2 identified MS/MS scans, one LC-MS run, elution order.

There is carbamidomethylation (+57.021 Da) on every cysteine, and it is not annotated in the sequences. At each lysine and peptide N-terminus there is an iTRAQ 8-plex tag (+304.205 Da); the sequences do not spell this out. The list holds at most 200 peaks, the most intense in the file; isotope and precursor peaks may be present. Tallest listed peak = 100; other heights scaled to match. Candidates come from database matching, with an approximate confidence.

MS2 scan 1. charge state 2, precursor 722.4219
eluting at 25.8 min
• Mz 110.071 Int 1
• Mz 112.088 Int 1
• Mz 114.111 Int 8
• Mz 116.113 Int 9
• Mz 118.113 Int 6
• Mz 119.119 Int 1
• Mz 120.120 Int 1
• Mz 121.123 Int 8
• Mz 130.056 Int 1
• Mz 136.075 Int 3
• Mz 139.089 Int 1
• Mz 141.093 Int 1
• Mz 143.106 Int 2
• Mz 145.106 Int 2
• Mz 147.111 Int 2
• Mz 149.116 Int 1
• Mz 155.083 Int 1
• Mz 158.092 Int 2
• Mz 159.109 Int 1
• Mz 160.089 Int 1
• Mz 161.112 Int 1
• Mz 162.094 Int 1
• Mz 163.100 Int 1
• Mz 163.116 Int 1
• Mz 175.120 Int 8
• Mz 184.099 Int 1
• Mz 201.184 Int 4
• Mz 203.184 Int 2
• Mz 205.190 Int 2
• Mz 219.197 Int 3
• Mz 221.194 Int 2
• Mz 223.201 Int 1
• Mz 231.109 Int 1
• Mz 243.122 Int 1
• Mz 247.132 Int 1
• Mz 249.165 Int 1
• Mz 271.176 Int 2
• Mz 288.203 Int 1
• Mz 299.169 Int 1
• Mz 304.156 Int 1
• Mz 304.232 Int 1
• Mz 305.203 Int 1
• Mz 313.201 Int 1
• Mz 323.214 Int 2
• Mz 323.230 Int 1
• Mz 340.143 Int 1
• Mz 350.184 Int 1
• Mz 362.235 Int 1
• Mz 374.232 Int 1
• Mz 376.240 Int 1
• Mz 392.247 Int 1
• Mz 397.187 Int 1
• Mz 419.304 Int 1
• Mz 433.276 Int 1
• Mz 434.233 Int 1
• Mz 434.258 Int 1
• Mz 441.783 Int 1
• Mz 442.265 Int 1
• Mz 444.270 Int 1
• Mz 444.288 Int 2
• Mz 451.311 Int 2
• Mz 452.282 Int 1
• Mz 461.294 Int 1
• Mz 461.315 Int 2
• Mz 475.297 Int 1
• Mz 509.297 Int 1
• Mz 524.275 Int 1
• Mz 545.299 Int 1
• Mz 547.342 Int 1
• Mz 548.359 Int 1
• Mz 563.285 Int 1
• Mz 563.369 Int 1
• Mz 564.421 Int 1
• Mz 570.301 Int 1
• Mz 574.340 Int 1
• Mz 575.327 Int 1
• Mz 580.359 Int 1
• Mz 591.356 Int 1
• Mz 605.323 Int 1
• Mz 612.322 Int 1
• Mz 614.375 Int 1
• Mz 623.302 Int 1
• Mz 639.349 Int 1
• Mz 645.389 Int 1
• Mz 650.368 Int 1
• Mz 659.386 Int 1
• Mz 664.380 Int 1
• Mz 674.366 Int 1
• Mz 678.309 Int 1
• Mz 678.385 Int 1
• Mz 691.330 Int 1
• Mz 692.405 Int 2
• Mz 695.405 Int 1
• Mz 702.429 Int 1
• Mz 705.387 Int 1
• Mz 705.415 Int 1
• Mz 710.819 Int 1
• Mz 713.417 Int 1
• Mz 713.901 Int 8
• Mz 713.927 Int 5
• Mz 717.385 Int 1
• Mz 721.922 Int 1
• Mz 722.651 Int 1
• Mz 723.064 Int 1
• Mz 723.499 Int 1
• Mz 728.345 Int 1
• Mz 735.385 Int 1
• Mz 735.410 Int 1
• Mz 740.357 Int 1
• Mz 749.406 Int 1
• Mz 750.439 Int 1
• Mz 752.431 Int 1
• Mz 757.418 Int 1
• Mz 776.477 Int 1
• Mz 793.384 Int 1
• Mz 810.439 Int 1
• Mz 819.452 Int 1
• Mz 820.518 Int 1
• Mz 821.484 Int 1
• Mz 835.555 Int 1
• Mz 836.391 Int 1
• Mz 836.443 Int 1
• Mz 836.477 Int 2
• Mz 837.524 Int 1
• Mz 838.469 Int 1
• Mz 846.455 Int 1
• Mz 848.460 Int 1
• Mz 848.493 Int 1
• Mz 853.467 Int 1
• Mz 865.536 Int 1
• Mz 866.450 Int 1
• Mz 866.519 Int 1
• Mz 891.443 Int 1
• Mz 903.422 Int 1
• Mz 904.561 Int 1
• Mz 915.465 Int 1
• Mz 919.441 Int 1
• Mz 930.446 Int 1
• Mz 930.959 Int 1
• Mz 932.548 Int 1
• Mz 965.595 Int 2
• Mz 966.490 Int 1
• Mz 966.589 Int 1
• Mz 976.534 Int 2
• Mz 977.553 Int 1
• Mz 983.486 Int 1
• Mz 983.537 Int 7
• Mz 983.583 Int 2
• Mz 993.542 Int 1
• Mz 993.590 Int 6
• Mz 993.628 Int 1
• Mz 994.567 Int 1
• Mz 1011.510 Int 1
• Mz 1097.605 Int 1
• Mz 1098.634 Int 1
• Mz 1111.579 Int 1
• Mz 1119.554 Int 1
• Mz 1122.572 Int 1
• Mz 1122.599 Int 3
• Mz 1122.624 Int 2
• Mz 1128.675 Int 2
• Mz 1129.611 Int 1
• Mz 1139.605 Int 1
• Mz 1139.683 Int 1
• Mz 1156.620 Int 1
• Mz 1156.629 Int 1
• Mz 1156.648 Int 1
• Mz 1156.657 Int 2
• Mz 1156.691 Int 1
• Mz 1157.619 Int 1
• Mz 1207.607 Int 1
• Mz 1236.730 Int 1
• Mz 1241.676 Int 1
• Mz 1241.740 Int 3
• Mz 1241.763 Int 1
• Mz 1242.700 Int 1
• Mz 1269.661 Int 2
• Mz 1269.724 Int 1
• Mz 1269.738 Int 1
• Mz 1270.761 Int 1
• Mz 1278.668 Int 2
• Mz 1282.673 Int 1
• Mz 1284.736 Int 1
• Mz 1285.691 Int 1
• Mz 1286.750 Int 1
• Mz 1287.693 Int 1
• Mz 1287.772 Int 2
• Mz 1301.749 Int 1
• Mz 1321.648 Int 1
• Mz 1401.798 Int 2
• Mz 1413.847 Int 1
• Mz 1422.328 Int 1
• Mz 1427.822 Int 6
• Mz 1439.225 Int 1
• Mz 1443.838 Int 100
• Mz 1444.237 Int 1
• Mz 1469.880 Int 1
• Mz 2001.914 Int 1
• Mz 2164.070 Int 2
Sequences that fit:
  RFSGLQYLR (confident, 99%)
Intensity explained: 51%
Protein's organism: Felis catus
Identified fragments:
175.120,y1
288.203,y2
692.405,y5
836.477,y7
983.537,y8
461.315,b1
695.405,b3
752.431,b4
865.536,b5
993.590,b6
1156.648,b7
1269.724,b8
158.092,y1-NH3
271.176,y2-NH3
434.233,y3-NH3
819.452,y7-NH3
966.490,y8-NH3
591.356,b2-NH3
678.385,b3-NH3
735.410,b4-NH3
848.493,b5-NH3
976.534,b6-NH3
1139.605,b7-NH3
837.524,a5
1241.740,a8
713.417,prec-H2O^2
713.901,prec-NH3^2
1443.838,prec
112.088,immonium R-NH3
136.075,immonium Y
114.111,reporter ion
116.113,reporter ion
118.113,reporter ion
119.119,reporter ion
120.120,reporter ion

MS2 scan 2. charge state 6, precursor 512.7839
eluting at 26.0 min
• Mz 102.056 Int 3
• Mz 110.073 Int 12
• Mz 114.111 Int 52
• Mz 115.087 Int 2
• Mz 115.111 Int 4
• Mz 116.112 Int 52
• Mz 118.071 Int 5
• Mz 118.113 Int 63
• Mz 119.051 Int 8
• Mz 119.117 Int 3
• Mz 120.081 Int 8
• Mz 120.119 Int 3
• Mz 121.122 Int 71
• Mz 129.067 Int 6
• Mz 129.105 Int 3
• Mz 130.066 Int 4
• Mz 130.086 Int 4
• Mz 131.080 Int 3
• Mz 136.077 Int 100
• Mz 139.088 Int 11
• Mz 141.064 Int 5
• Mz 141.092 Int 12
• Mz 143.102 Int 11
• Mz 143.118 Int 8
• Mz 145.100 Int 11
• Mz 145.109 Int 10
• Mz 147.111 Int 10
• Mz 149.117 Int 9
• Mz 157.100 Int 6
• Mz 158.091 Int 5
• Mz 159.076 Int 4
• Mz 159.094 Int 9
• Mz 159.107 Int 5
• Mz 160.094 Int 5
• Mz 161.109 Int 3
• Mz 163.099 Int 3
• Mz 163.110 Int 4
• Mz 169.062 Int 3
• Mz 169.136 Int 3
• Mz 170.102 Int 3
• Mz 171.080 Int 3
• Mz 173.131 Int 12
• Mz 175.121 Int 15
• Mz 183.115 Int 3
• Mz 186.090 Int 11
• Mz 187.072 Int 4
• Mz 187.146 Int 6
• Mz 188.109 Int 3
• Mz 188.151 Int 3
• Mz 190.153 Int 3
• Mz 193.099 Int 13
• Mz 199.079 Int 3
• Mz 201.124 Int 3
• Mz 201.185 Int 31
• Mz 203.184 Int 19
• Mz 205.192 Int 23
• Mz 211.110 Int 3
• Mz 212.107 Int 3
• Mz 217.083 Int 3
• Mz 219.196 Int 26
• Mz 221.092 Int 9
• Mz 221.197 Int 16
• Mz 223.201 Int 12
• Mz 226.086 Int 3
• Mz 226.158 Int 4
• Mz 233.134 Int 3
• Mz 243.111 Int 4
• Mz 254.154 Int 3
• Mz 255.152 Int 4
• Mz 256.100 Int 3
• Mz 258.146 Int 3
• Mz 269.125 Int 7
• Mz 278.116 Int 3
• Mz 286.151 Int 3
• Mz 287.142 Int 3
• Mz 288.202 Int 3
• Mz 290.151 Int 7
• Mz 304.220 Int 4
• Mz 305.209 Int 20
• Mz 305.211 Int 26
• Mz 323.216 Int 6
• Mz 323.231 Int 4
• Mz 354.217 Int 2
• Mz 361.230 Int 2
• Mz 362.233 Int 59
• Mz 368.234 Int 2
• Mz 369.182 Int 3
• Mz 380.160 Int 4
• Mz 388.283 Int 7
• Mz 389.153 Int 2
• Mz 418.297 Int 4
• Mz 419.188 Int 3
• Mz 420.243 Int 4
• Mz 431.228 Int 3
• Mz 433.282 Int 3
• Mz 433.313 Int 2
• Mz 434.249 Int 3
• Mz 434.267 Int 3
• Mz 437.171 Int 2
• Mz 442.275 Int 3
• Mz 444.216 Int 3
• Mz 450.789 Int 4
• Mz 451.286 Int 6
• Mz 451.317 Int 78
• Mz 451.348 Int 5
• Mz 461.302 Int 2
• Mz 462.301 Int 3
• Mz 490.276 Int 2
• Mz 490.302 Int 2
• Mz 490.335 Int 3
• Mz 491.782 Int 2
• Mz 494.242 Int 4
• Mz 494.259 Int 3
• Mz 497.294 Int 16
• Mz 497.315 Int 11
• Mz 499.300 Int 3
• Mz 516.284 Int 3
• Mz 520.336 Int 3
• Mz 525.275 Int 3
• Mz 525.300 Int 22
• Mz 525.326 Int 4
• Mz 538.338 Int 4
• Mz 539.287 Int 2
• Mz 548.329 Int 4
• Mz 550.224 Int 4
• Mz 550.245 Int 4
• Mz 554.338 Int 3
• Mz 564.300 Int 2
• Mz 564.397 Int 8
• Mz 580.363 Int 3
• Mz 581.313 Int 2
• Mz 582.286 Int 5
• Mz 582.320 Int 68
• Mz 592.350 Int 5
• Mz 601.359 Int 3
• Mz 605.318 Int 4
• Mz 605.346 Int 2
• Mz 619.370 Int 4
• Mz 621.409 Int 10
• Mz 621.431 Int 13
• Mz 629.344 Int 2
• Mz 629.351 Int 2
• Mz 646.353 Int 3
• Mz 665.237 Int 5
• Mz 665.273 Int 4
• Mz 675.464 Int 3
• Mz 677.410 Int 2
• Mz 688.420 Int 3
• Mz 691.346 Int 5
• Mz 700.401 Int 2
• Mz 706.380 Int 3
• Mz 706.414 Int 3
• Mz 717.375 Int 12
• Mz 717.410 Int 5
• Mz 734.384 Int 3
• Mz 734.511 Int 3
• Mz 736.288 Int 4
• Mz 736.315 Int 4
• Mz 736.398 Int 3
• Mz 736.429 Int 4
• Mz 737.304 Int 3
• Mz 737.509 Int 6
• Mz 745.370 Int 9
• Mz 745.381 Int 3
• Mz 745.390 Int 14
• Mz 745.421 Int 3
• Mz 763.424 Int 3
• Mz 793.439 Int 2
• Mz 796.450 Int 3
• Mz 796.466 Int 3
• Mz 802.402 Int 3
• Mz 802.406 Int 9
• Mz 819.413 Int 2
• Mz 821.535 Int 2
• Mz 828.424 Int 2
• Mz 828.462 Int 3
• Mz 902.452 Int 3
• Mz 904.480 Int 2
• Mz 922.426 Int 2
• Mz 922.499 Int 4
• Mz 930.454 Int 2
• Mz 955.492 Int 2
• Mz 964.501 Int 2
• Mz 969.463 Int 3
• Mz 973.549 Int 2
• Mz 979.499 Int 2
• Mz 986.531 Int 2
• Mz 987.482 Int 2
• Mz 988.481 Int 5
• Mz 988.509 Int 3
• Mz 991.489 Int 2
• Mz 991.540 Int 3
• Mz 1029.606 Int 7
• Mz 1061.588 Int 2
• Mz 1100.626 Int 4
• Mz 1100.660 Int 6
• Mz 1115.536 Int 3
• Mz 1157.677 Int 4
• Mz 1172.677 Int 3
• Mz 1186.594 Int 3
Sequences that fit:
  GYGYGQGAGTLSTDKGESLGIK (fairly confident, 90%)
Intensity explained: 45%
Protein's organism: Felis catus
Identified fragments:
451.317,y1
226.158,y1^2
564.397,y2
621.431,y3
734.511,y4
821.535,y5
619.370,y12^3
362.233,b1
525.300,b2
582.320,b3
745.390,b4
802.406,b5
930.454,b6
987.482,b7
1115.536,b9
564.300,b3-H2O
969.463,b7-H2O
497.294,a2
243.111,int(GQG)
258.146,int(SLG)
278.116,int(GYG)
102.056,immonium E
136.077,immonium Y
305.211,whole tag
114.111,reporter ion
115.111,reporter ion
116.112,reporter ion
118.113,reporter ion
119.117,reporter ion
120.119,reporter ion
121.122,reporter ion

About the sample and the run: This one is from Felis catus. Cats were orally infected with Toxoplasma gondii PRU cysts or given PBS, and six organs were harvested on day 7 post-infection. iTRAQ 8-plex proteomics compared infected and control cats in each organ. Sample conditions: time: 7 days post-infection. The digestion used trypsin. The instrument used was TripleTOF 5600.